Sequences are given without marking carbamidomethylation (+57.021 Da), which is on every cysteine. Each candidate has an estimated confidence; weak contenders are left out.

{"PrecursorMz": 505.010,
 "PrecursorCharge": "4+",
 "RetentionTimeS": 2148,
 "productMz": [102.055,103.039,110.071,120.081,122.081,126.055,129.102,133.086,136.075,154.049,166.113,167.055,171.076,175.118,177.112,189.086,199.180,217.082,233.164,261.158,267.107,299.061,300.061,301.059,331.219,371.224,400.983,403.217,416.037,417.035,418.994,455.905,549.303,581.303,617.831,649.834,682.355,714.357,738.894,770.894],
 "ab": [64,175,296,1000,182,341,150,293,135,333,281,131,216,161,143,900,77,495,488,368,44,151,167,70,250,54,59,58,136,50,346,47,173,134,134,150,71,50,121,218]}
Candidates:
- SEFLLEHGAIDM[+15.9949]IVDRR, fairly high, 85%
- SEFLLEHGALDM[+15.9949]IVDRR, very low, 15%
Mods: oxidation on M12; Molecular formula: C87H141N25O28S; Calculated mass: 2016.0099 Da; Intensity explained: 63%; Protein: Acetyl-coenzyme A carboxylase carboxyl transferase subunit beta (accD, Q9KTA3); Protein positions: 250-266; Taxon: Vibrio cholerae; Neutral mass: 2016.011 Da; Stretches of unproven order: S1-E2, F3-L4, G8-D11, M12-D15
Labelled peaks under the best match: 120.081 (F immonium); 189.086 (a2); 217.082 (b2); 233.164 (internal-FL-CO); 261.158 (internal-FL); 110.071 (H immonium); 166.113 (y2++); 331.219 (y2); 770.894 (y13++); 549.303 (y10-CH4SO++); 175.118 (y1); 649.834 (y11++); 617.831 (y11-CH4SO++); 581.303 (y10++); 738.894 (y13-CH4SO++); 682.355 (y12-CH4SO++); 102.055 (E immonium); 403.217 (y6++); 714.357 (y12++); 267.107 (internal-EH)

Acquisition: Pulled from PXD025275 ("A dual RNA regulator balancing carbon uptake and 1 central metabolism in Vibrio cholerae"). Species of origin: Vibrio cholerae O1 biovar El Tor str. N16961. Co-immunoprecipitation proteomics to identify proteins binding the small protein VcdP in Vibrio cholerae. Wild-type cells carrying an empty vector control or a SPA-tagged VcdP over-expression plasmid were pulled down with anti-FLAG antibody, in three replicates each. Proteolysis was carried out with trypsin. Precursors were fragmented using HCD; instrument: Q Exactive Plus.